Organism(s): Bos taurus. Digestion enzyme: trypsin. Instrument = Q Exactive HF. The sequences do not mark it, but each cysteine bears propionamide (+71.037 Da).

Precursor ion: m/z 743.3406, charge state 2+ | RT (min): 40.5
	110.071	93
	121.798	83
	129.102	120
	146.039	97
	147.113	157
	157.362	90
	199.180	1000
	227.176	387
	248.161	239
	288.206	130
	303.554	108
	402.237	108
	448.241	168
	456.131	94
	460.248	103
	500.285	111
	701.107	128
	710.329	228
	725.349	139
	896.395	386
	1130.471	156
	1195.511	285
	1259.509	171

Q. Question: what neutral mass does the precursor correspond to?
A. With 1.00728 as the proton mass, (m/z − 1.00728) × 2 = 1484.667 Da.

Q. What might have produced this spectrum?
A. LIESM[Oxidation]GEFDAETK (prob. 0.99)

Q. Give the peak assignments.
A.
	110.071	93 [n/a]
	121.798	83 [n/a]
	129.102	120 [y1-H2O]
	146.039	97 [n/a]
	147.113	157 [y1]
	157.362	90 [n/a]
	199.180	1000 [a2]
	227.176	387 [b2]
	248.161	239 [y2]
	288.206	130 [n/a]
	303.554	108 [n/a]
	402.237	108 [n/a]
	448.241	168 [y4]
	456.131	94 [n/a]
	460.248	103 [n/a]
	500.285	111 [n/a]
	701.107	128 [n/a]
	710.329	228 [y6]
	725.349	139 [n/a]
	896.395	386 [y8]
	1130.471	156 [y10]
	1195.511	285 [y11-CH4SO]
	1259.509	171 [y11]